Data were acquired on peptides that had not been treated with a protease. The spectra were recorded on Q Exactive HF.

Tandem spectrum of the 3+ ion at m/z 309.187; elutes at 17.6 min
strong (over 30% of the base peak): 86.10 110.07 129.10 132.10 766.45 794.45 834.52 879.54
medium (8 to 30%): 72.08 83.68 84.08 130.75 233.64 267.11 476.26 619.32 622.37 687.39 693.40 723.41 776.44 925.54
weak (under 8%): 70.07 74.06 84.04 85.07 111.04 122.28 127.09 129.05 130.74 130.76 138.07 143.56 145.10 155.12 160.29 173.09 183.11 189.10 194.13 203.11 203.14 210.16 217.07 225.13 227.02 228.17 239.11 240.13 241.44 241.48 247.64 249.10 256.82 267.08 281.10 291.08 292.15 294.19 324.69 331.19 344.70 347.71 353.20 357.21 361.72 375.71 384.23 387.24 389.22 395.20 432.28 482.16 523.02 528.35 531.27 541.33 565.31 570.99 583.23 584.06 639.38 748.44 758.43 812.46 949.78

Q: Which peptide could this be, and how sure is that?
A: HEKVKTAL (99%)

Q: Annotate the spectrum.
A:
mz,ion
132.10,y1
203.14,y2
432.28,y4
267.11,b2
395.20,b3
247.64,b4^2
622.37,b5
723.41,b6
794.45,b7
249.10,b2-H2O
189.10,b3-H2O^2
476.26,b4-H2O
353.20,b6-H2O^2
776.44,b7-H2O
239.11,a2
766.45,a7
145.10,internal TA-CO
173.09,internal TA
228.17,internal KV
357.21,internal EKV
72.08,immonium V
74.06,immonium T
84.04,immonium E-H2O
84.08,immonium K-NH3
86.10,immonium L/I
110.07,immonium H

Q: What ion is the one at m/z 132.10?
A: The signal at m/z 132.10 is annotated y1: the last residue (L), charge 1+.

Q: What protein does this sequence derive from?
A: Calcitonin gene-related peptide type 1 receptor (CALCRL, Q16602), residues 132 to 139.